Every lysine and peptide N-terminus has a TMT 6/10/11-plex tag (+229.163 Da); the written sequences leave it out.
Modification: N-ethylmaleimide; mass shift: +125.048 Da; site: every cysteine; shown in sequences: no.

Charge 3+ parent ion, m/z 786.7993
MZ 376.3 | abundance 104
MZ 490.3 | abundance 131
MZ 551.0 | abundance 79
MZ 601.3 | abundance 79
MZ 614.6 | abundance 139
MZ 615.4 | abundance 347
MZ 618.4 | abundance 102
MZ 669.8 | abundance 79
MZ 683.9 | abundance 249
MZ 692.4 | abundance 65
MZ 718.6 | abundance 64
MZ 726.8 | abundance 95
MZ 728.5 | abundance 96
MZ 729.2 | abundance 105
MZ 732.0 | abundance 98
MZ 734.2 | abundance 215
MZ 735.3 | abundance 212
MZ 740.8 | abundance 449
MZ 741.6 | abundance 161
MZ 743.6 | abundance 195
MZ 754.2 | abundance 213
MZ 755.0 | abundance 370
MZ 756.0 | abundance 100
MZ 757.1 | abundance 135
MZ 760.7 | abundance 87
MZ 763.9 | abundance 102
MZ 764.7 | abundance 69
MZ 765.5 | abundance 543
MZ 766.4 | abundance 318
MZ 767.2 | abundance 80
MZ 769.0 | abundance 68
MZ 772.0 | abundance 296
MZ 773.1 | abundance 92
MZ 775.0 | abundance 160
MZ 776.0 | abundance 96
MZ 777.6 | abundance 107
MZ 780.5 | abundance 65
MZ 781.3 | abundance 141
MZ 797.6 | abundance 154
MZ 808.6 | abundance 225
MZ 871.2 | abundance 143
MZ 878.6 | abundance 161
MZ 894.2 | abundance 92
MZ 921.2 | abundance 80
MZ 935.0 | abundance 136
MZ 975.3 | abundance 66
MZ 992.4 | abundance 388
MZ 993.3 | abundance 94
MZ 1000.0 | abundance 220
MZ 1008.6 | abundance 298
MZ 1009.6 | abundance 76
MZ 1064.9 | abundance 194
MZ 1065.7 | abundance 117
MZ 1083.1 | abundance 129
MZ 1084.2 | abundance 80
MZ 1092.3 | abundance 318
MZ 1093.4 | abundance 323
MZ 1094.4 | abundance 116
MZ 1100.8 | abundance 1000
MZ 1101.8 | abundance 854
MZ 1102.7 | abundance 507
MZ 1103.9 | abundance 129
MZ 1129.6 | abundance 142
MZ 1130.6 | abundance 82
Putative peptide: IGTLEKEHNIFQNK
Confidence: 0.99
Runners-up: nothing close
Modified residues: only the fixed ones
Calculated monoisotopic mass: 2357.3676 Da
Precursor error: +3.6 ppm
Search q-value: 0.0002
Protein: Kinectin (Ktn1, Q61595)
Residues: 383-396
Protein's organism: Mus musculus
Order not fixed by the main ion series: G2-L4
Peaks accounted for:
- y(1), 376.3
- y(2), 490.3
- b(6)²⁺, 551.0
- y(3)-NH3, 601.3
- b(4), 614.6
- b(7)²⁺, 615.4
- y(3), 618.4
- b(8)²⁺, 683.9
- b(9)²⁺, 740.8
- b(5), 743.6
- y(4), 765.5
- y(4) isotope, 766.4
- b(10)²⁺, 797.6
- y(9)²⁺, 808.6
- b(11)²⁺, 871.2
- y(5), 878.6
- b(12)²⁺, 935.0
- b(13)²⁺ or y(6), 992.4
- y(13)²⁺, 1008.6
- b(6), 1100.8
- b(6) isotope, 1101.8
- y(7), 1129.6
- y(7) isotope, 1130.6

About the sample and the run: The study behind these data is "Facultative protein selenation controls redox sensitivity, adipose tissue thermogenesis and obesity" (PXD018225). The sample was taken from Mus musculus. Digest: trypsin. Tandem mass spectra were obtained on LTQ Orbitrap Velos by means of CID fragmentation. The fragment scans are low resolution (about ±0.5 m/z).